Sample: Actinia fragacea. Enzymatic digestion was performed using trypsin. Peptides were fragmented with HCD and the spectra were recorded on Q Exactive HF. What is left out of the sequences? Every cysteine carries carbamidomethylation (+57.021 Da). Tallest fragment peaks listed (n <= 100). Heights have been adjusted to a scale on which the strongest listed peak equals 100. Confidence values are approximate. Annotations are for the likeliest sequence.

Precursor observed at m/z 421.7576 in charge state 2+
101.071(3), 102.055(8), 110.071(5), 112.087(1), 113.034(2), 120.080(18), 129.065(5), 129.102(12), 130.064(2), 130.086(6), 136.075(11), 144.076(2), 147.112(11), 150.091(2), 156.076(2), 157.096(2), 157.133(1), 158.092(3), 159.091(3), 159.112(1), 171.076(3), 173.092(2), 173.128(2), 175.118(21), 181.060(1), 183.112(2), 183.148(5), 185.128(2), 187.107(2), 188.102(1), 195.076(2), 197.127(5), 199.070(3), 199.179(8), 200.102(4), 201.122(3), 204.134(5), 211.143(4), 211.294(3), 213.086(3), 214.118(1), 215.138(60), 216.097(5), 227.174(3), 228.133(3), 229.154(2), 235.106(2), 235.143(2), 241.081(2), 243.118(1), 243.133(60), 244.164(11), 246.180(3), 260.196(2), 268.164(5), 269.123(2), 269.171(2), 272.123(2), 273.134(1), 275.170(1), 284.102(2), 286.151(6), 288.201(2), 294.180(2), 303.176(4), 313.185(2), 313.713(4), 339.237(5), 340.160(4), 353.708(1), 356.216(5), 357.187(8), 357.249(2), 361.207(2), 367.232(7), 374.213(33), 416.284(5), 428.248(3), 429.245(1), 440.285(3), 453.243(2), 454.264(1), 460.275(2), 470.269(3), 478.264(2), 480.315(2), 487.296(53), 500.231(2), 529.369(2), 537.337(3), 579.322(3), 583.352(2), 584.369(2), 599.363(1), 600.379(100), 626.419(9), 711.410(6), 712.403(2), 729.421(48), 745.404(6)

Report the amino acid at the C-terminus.
Arginine (R).

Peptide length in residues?
A total of 7 residues.

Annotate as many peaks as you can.
mz,ion
175.118,y1
303.176,y2
374.213,y3
487.296,y4
600.379,y5
729.421,y6
243.133,b2
356.216,b3
158.092,y1-NH3
286.151,y2-NH3
357.187,y3-NH3
470.269,y4-NH3
583.352,y5-NH3
711.410,y6-H2O
215.138,a2
157.133,internal IA-CO
185.128,internal IA
199.179,internal II-CO
200.102,internal AQ
227.174,internal II
313.185,internal IAQ
101.071,imm Q
102.055,imm E
112.087,imm R-NH3

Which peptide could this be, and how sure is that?
- IEIIAQR: 99%

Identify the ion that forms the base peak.
m/z 600.379 = y5; the last 5 residues (IIAQR), charge 1+.

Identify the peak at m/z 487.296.
The ion observed at m/z 487.296 is y4. It represents the last 4 residues (IAQR), charge 1+.

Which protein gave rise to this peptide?
Annexin (LOC116308481, A0A6P8JAL5, Actinia tenebrosa), residues 251 to 257.

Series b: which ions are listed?
b2 and b3.